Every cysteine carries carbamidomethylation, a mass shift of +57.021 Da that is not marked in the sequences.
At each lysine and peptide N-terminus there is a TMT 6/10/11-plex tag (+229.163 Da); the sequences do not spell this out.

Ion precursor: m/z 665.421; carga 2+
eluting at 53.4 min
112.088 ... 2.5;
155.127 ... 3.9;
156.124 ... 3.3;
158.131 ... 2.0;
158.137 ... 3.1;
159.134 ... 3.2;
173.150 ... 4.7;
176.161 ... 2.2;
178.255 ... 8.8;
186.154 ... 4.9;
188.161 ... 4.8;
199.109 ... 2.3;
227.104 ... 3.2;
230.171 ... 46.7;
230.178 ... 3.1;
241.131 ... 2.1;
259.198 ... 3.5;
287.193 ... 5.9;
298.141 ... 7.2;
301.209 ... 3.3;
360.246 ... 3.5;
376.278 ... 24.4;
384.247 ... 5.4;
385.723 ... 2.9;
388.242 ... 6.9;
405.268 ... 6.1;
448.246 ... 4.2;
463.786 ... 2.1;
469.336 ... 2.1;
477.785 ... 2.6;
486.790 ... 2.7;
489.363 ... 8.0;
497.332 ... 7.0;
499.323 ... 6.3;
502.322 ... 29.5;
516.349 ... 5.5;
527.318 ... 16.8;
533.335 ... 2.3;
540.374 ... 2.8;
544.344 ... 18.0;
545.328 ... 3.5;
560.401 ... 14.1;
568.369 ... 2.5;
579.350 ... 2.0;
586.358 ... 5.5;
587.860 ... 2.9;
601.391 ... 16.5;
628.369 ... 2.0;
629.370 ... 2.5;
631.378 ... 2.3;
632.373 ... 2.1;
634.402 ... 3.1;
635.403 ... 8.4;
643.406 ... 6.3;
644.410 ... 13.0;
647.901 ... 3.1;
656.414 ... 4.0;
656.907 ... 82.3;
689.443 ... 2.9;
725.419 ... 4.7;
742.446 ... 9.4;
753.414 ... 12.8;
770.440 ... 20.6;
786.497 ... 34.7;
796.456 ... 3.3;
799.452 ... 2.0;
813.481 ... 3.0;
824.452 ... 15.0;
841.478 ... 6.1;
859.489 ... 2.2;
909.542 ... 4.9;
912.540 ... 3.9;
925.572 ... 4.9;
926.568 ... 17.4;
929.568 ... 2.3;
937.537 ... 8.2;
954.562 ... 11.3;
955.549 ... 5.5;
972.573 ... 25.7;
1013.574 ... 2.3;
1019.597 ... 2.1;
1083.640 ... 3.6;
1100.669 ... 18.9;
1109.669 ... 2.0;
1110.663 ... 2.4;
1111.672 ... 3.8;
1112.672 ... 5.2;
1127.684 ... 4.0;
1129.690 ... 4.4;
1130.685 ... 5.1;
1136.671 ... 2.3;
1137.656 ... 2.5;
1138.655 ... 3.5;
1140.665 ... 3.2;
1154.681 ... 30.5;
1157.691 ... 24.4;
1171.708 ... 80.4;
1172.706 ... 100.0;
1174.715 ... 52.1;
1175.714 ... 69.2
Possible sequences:
  GTRPEAIK: very strong
Chemical formula: C53[13C]8H106N14[15N]2O16 | Monoisotopic mass: 1328.8182 Da | Cleavages seen: 7 of 7 | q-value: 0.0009 | Source protein: UDP-N-acetylglucosamine 2-epimerase (non-hydrolyzing) (Dhaf_4822, B8FZ65) | Position in protein: 11-18 | Organism: Desulfitobacterium hafniense | Residues whose order the peaks leave open: none
Annotated peaks:
376.278	y(1)
489.363	y(2)
560.401	y(3)
689.443	y(4)
786.497	y(5)
287.193	b(1)
388.242	b(2)
544.344	b(3)
770.440	b(5)
385.723	b(5)++
841.478	b(6)
954.562	b(7)
477.785	b(7)++
925.572	y(6)-NH3
527.318	b(3)-NH3
753.414	b(5)-NH3
824.452	b(6)-NH3
937.537	b(7)-NH3
259.198	a(1)
360.246	a(2)
516.349	a(3)
742.446	a(5)
813.481	a(6)
926.568	a(7)
656.414	parent-H2O++
656.907	parent-NH3++
298.141	PEA internal
112.088	immonium R-NH3
230.171	whole tag

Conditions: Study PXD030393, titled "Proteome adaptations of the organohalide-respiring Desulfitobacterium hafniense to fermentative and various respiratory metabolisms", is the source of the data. The sample is from Desulfitobacterium hafniense DCB-2. Digestion protease: trypsin. Mass spectrometer Orbitrap Fusion Lumos, fragmentation HCD.